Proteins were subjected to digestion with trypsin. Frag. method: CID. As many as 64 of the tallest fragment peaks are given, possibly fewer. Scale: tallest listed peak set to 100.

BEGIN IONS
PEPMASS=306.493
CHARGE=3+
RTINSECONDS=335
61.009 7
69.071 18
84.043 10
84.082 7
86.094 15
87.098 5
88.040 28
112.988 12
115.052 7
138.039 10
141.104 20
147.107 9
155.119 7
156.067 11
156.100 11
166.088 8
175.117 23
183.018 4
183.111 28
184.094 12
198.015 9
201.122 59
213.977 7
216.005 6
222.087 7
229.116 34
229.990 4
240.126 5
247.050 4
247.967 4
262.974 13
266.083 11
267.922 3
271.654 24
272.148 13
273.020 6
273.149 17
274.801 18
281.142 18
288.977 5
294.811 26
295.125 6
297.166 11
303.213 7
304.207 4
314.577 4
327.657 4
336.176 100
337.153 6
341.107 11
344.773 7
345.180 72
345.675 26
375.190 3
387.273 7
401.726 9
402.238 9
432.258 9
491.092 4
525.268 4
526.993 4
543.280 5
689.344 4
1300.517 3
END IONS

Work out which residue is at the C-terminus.
Arginine, written R.

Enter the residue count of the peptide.
Residues: 7.

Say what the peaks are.
175.117,y1 +R
303.213,y2 +K
432.258,y3 +E
689.344,y5 +EQ
345.180,y5^2
401.726,y6^2 +L
229.116,b2 +DL
543.280,y4-17
271.654,y4-18^2
272.148,y4-17^2
336.176,y5-18^2
88.040,a1
201.122,a2
84.043,imm E-18
86.094,imm L/I

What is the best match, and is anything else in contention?
DLEQEKR
Reliability: 95%

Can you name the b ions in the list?
b2.

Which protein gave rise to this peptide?
A-type ATP synthase subunit I (atpI, I3R1C6), residues 221 to 227.

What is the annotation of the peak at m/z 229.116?
The peak at m/z 229.116 is the ion b2, which here means the first 2 residues (DL), charge 1+.